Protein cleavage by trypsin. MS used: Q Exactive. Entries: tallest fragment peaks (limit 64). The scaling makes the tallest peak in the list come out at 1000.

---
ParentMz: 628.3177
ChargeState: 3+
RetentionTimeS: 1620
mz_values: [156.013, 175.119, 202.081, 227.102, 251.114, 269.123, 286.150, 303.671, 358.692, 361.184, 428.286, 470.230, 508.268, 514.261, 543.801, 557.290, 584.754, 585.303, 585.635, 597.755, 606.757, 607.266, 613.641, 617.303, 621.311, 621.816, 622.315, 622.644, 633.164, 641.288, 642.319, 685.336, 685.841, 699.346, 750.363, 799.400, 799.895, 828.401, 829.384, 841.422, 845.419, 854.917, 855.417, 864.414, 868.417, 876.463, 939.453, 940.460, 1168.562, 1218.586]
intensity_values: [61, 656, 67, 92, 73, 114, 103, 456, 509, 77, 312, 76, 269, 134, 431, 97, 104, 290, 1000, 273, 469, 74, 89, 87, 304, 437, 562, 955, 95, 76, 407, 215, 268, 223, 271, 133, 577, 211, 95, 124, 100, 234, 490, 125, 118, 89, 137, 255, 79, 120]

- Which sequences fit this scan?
  1. ERVEQPEAVEAAGRGER 99%

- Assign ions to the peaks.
  175.119 -> y1+, 227.102 -> int(PE), 269.123 -> b2-NH3+, 286.150 -> b2+, 358.692 -> y7++, 361.184 -> y3+, 470.230 -> b8++, 508.268 -> y10++, 514.261 -> b4+, 585.303 -> y16+++, 621.311 -> y12++, 621.816 -> y12++ iso1, 622.315 -> p-H2O+++, 622.644 -> p-NH3+++, 642.319 -> b5+, 685.336 -> y13++, 685.841 -> y13++ iso1, 699.346 -> y7-NH3+, 799.400 -> y15++, 828.401 -> y8-NH3+, 845.419 -> y8+, 854.917 -> b16++, 868.417 -> b7+, 939.453 -> b8+